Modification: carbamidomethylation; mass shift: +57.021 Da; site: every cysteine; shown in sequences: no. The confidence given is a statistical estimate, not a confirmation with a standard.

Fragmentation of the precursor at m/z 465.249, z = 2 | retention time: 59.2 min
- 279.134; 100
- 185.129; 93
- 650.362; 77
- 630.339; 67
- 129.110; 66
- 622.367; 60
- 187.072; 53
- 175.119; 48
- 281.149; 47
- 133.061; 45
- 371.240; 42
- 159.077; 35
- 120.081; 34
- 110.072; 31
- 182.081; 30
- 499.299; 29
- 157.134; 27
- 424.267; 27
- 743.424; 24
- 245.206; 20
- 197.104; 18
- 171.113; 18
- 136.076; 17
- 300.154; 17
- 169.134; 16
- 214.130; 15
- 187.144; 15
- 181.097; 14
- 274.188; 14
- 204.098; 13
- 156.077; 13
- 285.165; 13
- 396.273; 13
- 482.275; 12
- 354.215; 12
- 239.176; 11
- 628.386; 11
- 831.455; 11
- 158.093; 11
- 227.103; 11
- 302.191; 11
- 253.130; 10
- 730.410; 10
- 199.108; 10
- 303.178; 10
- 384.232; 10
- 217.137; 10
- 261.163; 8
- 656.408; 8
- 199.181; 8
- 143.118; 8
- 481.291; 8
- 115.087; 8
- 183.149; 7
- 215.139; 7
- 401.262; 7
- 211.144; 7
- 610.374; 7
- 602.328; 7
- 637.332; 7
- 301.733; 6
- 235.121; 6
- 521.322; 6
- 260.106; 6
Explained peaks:
175.119: y1 +R
274.188: y2 +V
371.240: y3 +P
499.299: y4 +Q
630.339: y5 +M
743.424: y6 +L
187.072: b2 +DA
300.154: b3 +L
158.093: y1-NH3
354.215: y3-NH3
481.291: y4-H2O
482.275: y4-NH3
159.077: a2
Top candidate: DALMQPVR - 99%
PTMs: none | Elemental formula: C39H68N12O12S | Theoretical neutral mass: 928.4800 Da | Explained intensity: 26% | From protein: Vacuolar protein sorting-associated protein 4B (VPS4B, O75351) | Location: 347-354 | Residues the ladder does not order: D1-A2

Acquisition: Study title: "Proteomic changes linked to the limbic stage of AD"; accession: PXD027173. Sample source (organism): Homo sapiens. The sample: material: brain tissue, entorhinal cortex; clinical group: Alzheimer's disease (Braak stage III-IV); extract: NAS-d3 chemical acetylation, unenriched peptides (global proteome and acetylome). Proteins were subjected to digestion with trypsin. The fragmentation method was HCD, and the measurements were made on Q Exactive HF.